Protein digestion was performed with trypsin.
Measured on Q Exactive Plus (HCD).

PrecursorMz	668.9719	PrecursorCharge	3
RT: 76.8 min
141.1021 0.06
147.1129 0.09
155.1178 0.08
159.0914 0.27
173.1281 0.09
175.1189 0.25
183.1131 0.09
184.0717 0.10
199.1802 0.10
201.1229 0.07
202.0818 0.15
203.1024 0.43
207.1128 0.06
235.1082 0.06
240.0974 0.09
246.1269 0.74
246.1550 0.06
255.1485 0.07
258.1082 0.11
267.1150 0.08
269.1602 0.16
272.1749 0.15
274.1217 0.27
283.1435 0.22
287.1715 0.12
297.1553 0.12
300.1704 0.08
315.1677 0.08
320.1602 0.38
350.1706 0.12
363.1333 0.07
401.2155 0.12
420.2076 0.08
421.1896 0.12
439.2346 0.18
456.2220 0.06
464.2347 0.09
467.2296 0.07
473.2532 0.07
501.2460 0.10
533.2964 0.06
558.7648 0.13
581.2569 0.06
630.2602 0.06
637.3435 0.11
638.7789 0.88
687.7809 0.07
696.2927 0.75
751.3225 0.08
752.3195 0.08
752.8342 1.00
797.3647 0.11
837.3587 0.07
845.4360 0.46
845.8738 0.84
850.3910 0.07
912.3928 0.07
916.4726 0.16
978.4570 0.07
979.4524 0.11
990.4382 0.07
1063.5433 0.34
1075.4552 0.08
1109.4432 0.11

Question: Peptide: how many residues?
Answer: Its length is 17 residues.

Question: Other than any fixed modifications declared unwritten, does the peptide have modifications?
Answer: Yes. What should be reported: deamidation on N7, carbamidomethylation on C8 and carbamidomethylation on C12.

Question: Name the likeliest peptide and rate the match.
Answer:
1) GGSLWLN(deam)C(cam)STNC(cam)PRPER (99%)

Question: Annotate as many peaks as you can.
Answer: {"y12++": 752.8342, "y10++": 638.7789, "y13++": 845.8738, "y11++": 696.2927, "imm W": 159.0914, "y1+": 175.1189, "b3+": 202.0818, "internal-LW-CO": 272.1749, "y9++": 558.7648, "y3+": 401.2155, "a4+": 287.1715, "b4-H2O+": 297.1553, "y5-NH3+": 637.3435, "y6-NH3+": 797.3647, "b5+": 501.2460, "b3-H2O+": 184.0717, "internal-SL-CO": 173.1281, "internal-SL-H2O": 183.1131, "internal-LW": 300.1704, "b4+": 315.1677, "a5+": 473.2532, "y13-NH3++": 837.3587, "y11-NH3++": 687.7809, "internal-SL": 201.1229, "y10-NH3++": 630.2602}